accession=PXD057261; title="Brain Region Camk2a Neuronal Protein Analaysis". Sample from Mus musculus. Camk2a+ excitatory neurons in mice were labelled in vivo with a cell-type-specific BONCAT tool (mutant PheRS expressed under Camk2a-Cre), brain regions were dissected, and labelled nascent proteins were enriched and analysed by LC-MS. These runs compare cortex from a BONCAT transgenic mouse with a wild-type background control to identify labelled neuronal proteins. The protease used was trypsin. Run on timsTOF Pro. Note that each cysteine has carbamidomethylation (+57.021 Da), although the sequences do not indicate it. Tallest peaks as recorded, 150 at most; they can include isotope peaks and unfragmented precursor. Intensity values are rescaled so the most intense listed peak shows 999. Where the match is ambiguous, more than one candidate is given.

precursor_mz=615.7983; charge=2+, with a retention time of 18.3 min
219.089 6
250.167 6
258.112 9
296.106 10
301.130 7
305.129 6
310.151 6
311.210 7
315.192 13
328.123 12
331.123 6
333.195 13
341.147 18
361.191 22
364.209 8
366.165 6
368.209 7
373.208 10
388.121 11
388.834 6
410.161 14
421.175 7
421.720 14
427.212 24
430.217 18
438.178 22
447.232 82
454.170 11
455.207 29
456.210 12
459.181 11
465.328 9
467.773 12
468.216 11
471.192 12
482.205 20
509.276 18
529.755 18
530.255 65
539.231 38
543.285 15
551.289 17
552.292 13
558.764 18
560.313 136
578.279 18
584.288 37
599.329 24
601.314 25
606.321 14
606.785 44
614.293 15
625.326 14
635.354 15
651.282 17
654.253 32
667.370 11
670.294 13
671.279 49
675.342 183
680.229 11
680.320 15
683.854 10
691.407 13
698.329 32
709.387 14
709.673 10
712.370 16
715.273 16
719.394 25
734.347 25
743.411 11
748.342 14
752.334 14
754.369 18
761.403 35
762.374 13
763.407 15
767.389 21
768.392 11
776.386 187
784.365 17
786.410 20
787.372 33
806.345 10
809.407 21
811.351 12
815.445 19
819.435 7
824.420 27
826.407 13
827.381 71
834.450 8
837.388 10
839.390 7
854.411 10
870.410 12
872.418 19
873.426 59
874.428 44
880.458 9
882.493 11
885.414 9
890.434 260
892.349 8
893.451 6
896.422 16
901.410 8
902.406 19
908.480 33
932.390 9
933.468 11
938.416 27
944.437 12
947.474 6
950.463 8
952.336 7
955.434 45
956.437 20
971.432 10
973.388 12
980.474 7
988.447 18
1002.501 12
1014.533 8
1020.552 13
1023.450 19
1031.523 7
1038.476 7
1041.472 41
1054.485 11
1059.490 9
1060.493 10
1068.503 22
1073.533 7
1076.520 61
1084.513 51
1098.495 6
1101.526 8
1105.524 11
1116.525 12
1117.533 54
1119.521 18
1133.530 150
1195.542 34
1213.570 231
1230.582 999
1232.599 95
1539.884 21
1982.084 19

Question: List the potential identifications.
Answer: PGWNTDISNAR
How sure: 99%

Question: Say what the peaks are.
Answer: 331.123 internal NTD; 427.212 a4; 438.178 b4-NH3; 447.232 y4; 455.207 b4; 456.210 b4+i; 529.755 y9-H2O^2; 530.255 y9-NH3^2; 539.231 b5-NH3; 543.285 y5-NH3; 558.764 y10-NH3^2; 560.313 y5; 606.785 parent-H2O^2; 654.253 b6-NH3; 671.279 b6; 675.342 y6; 776.386 y7; 784.365 b7; 872.418 y8-H2O; 890.434 y8; 1038.476 b10-H2O; 1059.490 y9-NH3; 1060.493 y9-NH3+i; 1076.520 y9; 1116.525 y10-NH3; 1133.530 y10; 1230.582 parent

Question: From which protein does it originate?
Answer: Adenylosuccinate synthetase isozyme 2 (Adss2, P46664), residues 406 to 416.